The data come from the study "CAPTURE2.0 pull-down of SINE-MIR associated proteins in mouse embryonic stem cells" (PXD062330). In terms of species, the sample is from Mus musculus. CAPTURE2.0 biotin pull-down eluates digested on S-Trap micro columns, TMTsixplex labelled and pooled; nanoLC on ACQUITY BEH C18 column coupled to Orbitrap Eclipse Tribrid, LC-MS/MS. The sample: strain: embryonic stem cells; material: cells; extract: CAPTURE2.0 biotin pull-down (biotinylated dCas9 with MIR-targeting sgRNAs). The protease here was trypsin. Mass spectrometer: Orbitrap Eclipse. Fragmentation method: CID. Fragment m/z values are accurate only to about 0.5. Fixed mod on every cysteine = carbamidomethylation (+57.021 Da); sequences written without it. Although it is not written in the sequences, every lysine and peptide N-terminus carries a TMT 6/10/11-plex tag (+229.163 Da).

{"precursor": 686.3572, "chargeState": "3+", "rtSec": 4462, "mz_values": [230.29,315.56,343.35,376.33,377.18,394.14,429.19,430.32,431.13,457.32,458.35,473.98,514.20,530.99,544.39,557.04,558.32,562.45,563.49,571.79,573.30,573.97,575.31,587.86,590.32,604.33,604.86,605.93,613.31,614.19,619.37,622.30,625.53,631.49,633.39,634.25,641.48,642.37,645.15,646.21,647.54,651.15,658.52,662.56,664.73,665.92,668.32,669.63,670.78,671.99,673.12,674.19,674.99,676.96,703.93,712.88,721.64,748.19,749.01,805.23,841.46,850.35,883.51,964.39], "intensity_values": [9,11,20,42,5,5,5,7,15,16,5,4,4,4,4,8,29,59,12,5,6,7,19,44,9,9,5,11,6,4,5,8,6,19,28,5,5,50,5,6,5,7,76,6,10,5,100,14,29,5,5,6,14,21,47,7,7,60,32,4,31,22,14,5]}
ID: CSIEMPNISYAWK 0.90
Formula: C87[13C]8H147N19[15N]2O25S2
Precursor mass error: -1.4 ppm
Cleavages seen: 7 of 12
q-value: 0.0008
From protein: Nucleolar RNA helicase 2 (Ddx21, Q9JIK5)
Location: 715-727
Measured neutral mass: 2056.050 Da
Order taken from the database: C1-I3, E4-M5, P6-I8
Labelled peaks: 376.33 -> y1+, 377.18 -> y1+ isotope, 544.39 -> y2-H2O+, 562.45 -> y2+, 563.49 -> y2+ isotope, 587.86 -> b8++, 590.32 -> b3+, 604.33 -> y8++, 622.30 -> b9-H2O++, 631.49 -> b9++, 633.39 -> y3+, 634.25 -> y3+ isotope, 703.93 -> b10-H2O++, 712.88 -> b10++, 748.19 -> b11++, 841.46 -> b12++, 850.35 -> b5+, 883.51 -> y5+